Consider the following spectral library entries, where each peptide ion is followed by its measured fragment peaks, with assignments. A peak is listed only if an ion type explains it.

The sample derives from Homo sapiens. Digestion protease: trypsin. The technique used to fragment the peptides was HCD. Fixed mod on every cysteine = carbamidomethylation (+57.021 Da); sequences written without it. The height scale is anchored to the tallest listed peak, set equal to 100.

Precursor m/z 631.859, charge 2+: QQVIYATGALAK
301.151 = 100 [int ATGA],
218.150 = 86 [y2],
331.234 = 68 [y3],
459.293 = 41 [y5],
613.369 = 39 [y7-18],
622.856 = 28 [p-18^2],
794.442 = 26 [y8],
339.165 = 23 [b3-17],
129.103 = 22 [y1-18],
230.114 = 22 [int ATG],
147.113 = 20 [y1],
343.198 = 19 [int TGAL],
560.341 = 17 [y6],
212.103 = 15 [int ATG-18],
313.187 = 15 [int GALA],
240.098 = 14 [b2-17],
907.532 = 13 [y9],
402.272 = 13 [y4],
200.140 = 12 [y2-18],
242.151 = 12 [int GAL],
1006.592 = 11 [y10],
257.124 = 9 [b2],
239.115 = 9 [b2-18],
136.076 = 7 [Y immonium],
130.087 = 6 [y1-17],
914.479 = 6 [b9-18],
338.182 = 5 [b3-18],
341.219 = 5 [int QVI],
452.252 = 5 [b4-17],
101.072 = 4 [a1]
Assignment confidence: confident, 99%

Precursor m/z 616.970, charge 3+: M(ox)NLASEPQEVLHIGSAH
594.314 = 100 [y11^2],
262.086 = 61 [b2],
375.169 = 57 [b3],
156.077 = 49 [y1],
1187.628 = 35 [y11],
621.308 = 32 [y6],
734.390 = 28 [y7],
110.072 = 28 [H immonium],
371.167 = 23 [y4],
311.164 = 22 [y6^2],
962.506 = 22 [y9],
737.874 = 17 [y14^2],
355.161 = 16 [int EPQ],
102.055 = 14 [E immonium],
484.254 = 14 [y5],
245.059 = 13 [b2-17],
833.454 = 13 [y8],
198.088 = 11 [b2-64],
101.072 = 11 [Q immonium],
454.230 = 11 [int PQEV],
650.328 = 10 [y12-17^2],
358.141 = 10 [b3-17]
Assignment confidence: confident, 99%